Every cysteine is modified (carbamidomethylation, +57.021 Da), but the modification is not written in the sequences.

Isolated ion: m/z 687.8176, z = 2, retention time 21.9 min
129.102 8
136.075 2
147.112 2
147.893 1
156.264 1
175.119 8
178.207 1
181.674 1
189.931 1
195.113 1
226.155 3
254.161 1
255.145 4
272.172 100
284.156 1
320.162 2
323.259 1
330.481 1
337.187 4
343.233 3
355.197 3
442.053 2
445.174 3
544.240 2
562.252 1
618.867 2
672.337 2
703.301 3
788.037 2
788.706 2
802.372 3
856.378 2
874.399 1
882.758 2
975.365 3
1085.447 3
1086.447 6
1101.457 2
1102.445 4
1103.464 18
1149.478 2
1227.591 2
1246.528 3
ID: KPEW[Dioxidation]VSDNDPR 0.90
Molecular formula: C58H87N17O22
Monoisotopic mass: 1373.6212 Da
From protein: Uncharacterized protein (Fjoh_2059, A5FI83)
Species: Flavobacterium johnsoniae
Order not shown by the fragments: S6-D7, N8-D9
Marked peaks:
129.102 8 ?
136.075 2 ?
147.112 2 ?
147.893 1 ?
156.264 1 ?
175.119 8 y(1)
178.207 1 ?
181.674 1 ?
189.931 1 ?
195.113 1 ?
226.155 3 b(2)
254.161 1 y(2)-H2O
255.145 4 y(2)-NH3
272.172 100 y(2)
284.156 1 ?
320.162 2 ?
323.259 1 ?
330.481 1 ?
337.187 4 b(3)-H2O
343.233 3 ?
355.197 3 b(3)
442.053 2 ?
445.174 3 internal PEW[Dioxidation]
544.240 2 internal PEW[Dioxidation]V
562.252 1 ?
618.867 2 ?
672.337 2 b(5)
703.301 3 y(6)
788.037 2 ?
788.706 2 ?
802.372 3 y(7)
856.378 2 b(7)-H2O
874.399 1 b(7)
882.758 2 ?
975.365 3 ?
1085.447 3 b(9)-H2O
1086.447 6 b(9)-NH3
1101.457 2 ?
1102.445 4 ?
1103.464 18 b(9)
1149.478 2 y(9)
1227.591 2 ?
1246.528 3 y(10)

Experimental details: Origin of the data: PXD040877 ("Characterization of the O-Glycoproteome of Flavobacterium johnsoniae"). Sample source (organism): Flavobacterium johnsoniae UW101. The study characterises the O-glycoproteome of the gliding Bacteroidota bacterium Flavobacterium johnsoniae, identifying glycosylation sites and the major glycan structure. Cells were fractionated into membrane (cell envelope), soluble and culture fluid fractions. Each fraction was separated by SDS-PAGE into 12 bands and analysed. Digested with trypsin. Source instrument: Orbitrap Fusion Lumos.